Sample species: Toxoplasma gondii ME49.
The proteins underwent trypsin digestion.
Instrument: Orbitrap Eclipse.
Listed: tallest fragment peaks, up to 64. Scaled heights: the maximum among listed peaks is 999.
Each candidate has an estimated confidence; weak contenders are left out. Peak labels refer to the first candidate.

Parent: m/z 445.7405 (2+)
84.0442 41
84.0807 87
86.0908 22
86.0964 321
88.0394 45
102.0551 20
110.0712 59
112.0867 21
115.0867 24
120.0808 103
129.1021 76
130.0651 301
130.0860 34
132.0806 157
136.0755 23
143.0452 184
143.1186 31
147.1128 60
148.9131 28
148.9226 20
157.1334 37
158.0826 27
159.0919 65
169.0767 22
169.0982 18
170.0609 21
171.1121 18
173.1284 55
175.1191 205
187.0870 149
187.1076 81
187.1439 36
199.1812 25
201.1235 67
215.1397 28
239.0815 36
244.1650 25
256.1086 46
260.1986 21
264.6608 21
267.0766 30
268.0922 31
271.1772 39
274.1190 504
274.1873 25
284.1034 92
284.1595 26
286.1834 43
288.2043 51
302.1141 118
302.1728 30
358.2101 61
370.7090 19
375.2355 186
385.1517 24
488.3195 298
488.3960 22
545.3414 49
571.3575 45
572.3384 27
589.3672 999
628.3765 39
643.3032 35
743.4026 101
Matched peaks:
175.1191 → y1 +R
288.2043 → y2 +L
375.2355 → y3 +S
488.3195 → y4 +L
589.3672 → y5 +T
302.1141 → b2 +DW
271.1772 → y2-17
358.2101 → y3-17
571.3575 → y5-18
572.3384 → y5-17
286.1834 → y5-18^2+
284.1034 → b2-18
385.1517 → b3-18
88.0394 → a1
274.1190 → a2
173.1284 → int LS-28
187.1439 → int TL-28
201.1235 → int LS
215.1397 → int TL
284.1595 → int TLS-18
302.1728 → int TLS
86.0964 → immonium L/I
112.0867 → immonium R-17
159.0919 → immonium W
Candidate: DWTLSLR, 99%
Chemical formula: C40H63N11O12
Calculated mass: 889.4658 Da
Matched intensity: 61%
Species: Toxoplasma gondii